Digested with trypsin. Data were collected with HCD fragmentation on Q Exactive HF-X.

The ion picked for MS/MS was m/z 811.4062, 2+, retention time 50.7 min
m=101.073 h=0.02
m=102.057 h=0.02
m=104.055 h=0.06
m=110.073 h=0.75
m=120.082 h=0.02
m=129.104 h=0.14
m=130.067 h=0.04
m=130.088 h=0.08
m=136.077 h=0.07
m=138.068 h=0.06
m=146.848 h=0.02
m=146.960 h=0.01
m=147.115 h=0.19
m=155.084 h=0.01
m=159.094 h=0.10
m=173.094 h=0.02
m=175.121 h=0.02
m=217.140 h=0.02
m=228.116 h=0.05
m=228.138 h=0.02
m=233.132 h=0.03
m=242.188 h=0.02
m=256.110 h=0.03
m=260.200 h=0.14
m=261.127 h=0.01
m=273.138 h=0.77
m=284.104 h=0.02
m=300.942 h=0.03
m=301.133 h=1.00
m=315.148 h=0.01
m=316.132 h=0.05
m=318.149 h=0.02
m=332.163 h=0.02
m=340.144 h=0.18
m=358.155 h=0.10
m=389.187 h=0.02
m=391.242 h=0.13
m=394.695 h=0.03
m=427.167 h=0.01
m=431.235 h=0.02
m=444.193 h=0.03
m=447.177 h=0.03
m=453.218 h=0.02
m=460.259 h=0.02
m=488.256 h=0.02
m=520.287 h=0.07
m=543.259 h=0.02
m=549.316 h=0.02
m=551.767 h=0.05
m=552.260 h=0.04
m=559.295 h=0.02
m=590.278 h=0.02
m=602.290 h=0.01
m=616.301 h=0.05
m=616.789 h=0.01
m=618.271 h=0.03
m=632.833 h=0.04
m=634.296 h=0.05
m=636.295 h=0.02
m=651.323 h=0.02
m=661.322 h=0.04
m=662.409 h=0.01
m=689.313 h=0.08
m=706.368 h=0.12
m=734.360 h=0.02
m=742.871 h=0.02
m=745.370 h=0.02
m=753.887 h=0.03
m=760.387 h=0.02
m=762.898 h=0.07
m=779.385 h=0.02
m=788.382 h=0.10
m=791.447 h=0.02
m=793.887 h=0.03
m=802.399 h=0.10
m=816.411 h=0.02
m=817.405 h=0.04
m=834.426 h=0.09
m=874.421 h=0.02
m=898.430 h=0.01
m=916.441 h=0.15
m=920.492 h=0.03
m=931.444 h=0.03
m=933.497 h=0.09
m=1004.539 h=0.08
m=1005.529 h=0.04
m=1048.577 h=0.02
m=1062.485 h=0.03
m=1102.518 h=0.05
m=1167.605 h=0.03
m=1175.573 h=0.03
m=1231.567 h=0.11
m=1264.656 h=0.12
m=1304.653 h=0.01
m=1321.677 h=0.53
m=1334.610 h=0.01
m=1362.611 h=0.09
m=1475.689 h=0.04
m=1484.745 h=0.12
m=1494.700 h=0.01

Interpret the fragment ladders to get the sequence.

Taking the precursor at m/z 811.4062 with its charge of 2+, we get a neutral mass of 1620.798 Da.

y-ion ladder, read starting at the C-terminus, from H2O plus a proton (19.018):
y1 147.115: +128.097 = K
y2 260.200: +113.085 = L/I
y3 391.242: +131.042 = M
y4 520.287: +129.045 = E
y5 706.368: +186.081 = W
y6 834.426: +128.058 = Q
y7 933.497: +99.071 = V
y8 1004.539: +71.042 = A
y9 1167.605: +163.066 = Y
y10 1264.656: +97.051 = P
y11 1321.677: +57.021 = G
y12 1484.745: +163.068 = Y
Difference between MH+ and the last y ion: 137.06 = H

We read the b series from the N-terminus, starting from a proton (1.007):
b2 301.133: +300.126 = a gap that may be H + Y, or N + W (this step gives no order)
b3 358.155: +57.022 = G
b5 618.271: +260.116 = a gap that may be L/I + M(+15.99), or P + Y (this step gives no order)
b6 689.313: +71.042 = A
b7 788.382: +99.069 = V
b8 916.441: +128.059 = Q
b9 1102.518: +186.077 = W
b10 1231.567: +129.049 = E
b11 1362.611: +131.044 = M
b12 1475.689: +113.078 = L/I
What remains between the final b ion and the whole peptide (MH+, less water)? 128.11 = K

The sequence assigned to this spectrum is HYGPYAVQWEMLK, and its computed mass is 1620.776 Da. The masses do not tell L from I, so that choice is not read from the ladders.

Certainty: confident, 99%
Fragment ions:
- 101.07: immonium Q
- 102.06: immonium E
- 104.06: immonium M
- 110.07: immonium H
- 129.10: y1-H2O
- 130.09: y1-NH3
- 136.08: immonium Y
- 147.12: y1
- 155.08: int. GP
- 159.09: immonium W
- 228.14: int. VQ
- 233.13: int. PY-CO
- 242.19: y2-H2O
- 260.20: y2
- 261.13: int. PY
- 273.14: a2
- 301.13: b2
- 315.15: int. QW
- 316.13: int. WE
- 318.15: int. YGP
- 332.16: int. PYA
- 340.14: b3-H2O
- 358.16: b3
- 389.19: int. GPYA
- 391.24: y3
- 394.70: b7++
- 431.24: int. PYAV
- 444.19: int. QWE
- 447.18: int. WEM
- 520.29: y4
- 543.26: int. VQWE
- 551.77: b9++
- 559.30: int. PYAVQ
- 590.28: a5
- 618.27: b5
- 632.83: y10++
- 661.32: a6
- 689.31: b6
- 706.37: y5
- 734.36: y12-NH3++
- 742.87: y12++
- 760.39: a7
- 788.38: b7
- 802.40: p-H2O++
- 816.41: y6-H2O
- 817.41: y6-NH3
- 834.43: y6
- 898.43: b8-H2O
- 916.44: b8
- 933.50: y7
- 1004.54: y8
- 1102.52: b9
- 1167.61: y9
- 1231.57: b10
- 1264.66: y10
- 1304.65: y11-NH3
- 1321.68: y11
- 1334.61: a11
- 1362.61: b11
- 1475.69: b12
- 1484.75: y12